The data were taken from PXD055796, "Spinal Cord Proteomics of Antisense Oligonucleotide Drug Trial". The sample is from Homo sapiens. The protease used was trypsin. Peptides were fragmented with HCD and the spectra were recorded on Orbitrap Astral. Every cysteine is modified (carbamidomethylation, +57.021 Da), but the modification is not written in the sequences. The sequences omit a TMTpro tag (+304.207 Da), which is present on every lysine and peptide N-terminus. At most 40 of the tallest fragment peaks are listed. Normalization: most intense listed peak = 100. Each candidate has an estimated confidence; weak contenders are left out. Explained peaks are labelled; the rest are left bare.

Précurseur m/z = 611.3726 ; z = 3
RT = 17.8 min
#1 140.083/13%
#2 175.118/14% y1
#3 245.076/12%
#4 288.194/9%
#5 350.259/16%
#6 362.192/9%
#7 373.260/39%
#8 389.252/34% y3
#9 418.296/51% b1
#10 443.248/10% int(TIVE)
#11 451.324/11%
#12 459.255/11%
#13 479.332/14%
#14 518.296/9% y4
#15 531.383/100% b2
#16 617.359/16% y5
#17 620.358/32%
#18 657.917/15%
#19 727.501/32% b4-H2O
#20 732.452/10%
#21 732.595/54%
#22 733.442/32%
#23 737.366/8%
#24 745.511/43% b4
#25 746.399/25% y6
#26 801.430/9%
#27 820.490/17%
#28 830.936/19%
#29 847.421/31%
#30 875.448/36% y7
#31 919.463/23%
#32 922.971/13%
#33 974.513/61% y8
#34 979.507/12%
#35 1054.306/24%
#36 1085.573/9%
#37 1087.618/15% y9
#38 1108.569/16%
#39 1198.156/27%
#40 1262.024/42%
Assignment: ILITIVEEVETLR
Confidence in the match: 0.99
Modified residues: only the fixed ones
Molecular formula: C77[13C]7H147N17[15N]2O25
Precursor error: -1.7 ppm
Share of listed intensity explained: 46%
Cleavages seen: 10 of 12
Protein match: Plectin (PLEC, Q15149)
Protein's organism: Homo sapiens
Measured neutral mass: 1831.096 Da
Order taken from the database: I3-T4, T11-L12